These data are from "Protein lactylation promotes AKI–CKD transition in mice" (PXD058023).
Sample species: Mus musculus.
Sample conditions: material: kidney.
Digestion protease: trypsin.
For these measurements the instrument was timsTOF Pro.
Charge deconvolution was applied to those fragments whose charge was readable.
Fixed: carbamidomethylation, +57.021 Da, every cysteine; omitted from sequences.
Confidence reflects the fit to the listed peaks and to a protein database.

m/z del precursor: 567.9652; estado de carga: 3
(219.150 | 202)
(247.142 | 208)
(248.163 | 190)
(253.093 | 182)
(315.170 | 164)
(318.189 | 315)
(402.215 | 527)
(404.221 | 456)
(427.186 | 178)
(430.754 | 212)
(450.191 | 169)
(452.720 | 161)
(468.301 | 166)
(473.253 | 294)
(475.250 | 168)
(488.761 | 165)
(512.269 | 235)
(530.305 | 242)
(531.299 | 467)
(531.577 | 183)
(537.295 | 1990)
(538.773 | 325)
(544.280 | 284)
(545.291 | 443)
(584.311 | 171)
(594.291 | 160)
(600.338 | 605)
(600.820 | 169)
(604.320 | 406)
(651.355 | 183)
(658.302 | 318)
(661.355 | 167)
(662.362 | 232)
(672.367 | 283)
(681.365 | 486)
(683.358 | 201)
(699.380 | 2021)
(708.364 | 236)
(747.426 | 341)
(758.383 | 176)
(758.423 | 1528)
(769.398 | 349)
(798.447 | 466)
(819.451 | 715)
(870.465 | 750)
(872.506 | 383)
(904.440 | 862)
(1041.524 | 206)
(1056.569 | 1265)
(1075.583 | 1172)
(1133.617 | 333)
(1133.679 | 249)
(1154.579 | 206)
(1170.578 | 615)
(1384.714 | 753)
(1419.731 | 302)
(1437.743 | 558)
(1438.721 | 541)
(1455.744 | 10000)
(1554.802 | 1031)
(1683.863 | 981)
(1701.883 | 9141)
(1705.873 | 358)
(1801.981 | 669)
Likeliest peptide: FVAK[hydroxyisobutyryl]ENEVQSLHSK, probability 0.50
Measured neutral mass: 1700.874 Da
Assigned peaks: [(699.380, "y6"), (798.447, "y7 +V"), (1041.524, "y9 +NE"), (1170.578, "y10 +E"), (1384.714, "y11 +K[hydroxyisobutyryl]"), (1455.744, "y12 +A"), (1554.802, "y13 +V"), (247.142, "b2 +FV"), (661.355, "b5 +AK[hydroxyisobutyryl]E"), (904.440, "b7 +NE"), (452.720, "b7++"), (681.365, "y6-H2O"), (512.269, "y9-H2O++"), (1437.743, "y12-H2O"), (1438.721, "y12-NH3"), (758.383, "b6-NH3"), (769.398, "b13-H2O++"), (219.150, "a2"), (1701.883, "prec")]